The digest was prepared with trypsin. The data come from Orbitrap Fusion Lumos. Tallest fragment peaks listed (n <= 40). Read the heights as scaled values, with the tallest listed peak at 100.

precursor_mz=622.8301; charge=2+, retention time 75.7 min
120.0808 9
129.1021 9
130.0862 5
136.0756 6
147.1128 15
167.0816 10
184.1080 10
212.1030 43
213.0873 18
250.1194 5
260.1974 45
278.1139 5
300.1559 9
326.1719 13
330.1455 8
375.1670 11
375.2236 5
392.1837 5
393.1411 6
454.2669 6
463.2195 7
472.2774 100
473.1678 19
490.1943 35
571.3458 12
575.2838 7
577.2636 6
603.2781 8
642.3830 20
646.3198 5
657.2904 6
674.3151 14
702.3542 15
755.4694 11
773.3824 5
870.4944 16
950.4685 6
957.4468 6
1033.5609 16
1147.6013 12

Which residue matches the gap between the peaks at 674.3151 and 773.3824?
A gap of 99.0673 fits valine (V), residue mass 99.0684.

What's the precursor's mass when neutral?
M = (m/z − 1.00728) × 2 = 1243.646 Da.

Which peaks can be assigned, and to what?
147.1128 [y1 +K], 260.1974 [y2 +I], 375.2236 [y3 +D], 472.2774 [y4 +P], 571.3458 [y5 +V], 642.3830 [y6 +A], 755.4694 [y7 +I], 870.4944 [y8 +D], 1033.5609 [y9 +Y], 1147.6013 [y10 +N], 212.1030 [b2 +PN], 375.1670 [b3 +Y], 490.1943 [b4 +D], 603.2781 [b5 +I], 674.3151 [b6 +A], 773.3824 [b7 +V], 129.1021 [y1-H2O], 130.0862 [y1-NH3], 454.2669 [y4-H2O], 473.1678 [b4-NH3], 657.2904 [b6-NH3], 184.1080 [a2], 575.2838 [a5], 646.3198 [a6], 213.0873 [PD internal], 250.1194 [NY-CO internal], 278.1139 [NY internal], 300.1559 [DIA internal], 326.1719 [PDI internal], 392.1837 [YDI internal], 393.1411 [NYD internal], 463.2195 [YDIA internal], 136.0756 [imm Y]

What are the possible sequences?
1. PNYDIAVPDIK - 99%

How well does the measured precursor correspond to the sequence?
Error in ppm: +0.6 (calculated m/z 622.8297).

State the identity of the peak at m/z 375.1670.
At m/z 375.1670 the ion is b3, which denotes the first 3 residues (PNY), charge 1+.

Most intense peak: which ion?
The m/z 472.2774 peak is y4, meaning the last 4 residues (PDIK), charge 1+.